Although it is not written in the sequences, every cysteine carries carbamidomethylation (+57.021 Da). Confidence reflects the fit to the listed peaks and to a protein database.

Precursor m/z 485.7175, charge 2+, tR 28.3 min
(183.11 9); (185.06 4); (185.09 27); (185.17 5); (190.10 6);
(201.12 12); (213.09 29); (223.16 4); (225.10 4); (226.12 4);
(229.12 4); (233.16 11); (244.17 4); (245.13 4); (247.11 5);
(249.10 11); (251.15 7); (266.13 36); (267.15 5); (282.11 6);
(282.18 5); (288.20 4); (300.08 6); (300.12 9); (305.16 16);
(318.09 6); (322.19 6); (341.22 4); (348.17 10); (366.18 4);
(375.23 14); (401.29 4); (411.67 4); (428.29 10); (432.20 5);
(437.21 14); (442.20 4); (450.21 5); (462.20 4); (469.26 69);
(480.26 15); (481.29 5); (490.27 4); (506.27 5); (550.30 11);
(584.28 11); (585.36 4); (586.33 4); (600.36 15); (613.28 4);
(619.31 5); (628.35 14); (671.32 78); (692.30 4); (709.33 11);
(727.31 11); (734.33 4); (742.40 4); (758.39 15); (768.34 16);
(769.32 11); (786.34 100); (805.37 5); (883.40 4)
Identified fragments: y2 +FR at 322.19; y3 +F at 469.26; y4 +D at 584.28; y5 +S at 671.32; y6 +D at 786.34; y7 +P at 883.40; y7(2+) at 442.20; b2 +SP at 185.09; b3 +D at 300.12; y2-NH3 at 305.16; y6-H2O at 768.34; y6-NH3 at 769.32; b3-H2O at 282.11; internal-PD at 213.09; internal-DSD-H2O at 300.08; internal-DSD at 318.09
What it could be:
1. SPDSDFFR (0.99)
Mods: none
Molecular formula: C43H59N11O15
Calculated mass: 969.4192 Da
Intensity explained: 52%
Bond coverage: 6 of 7
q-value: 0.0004
Peptide ends: one end was not made by the enzyme

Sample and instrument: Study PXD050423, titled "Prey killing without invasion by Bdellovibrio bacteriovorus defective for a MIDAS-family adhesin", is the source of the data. Digestion: trypsin. MS2 spectra: HCD, acquired on Q Exactive.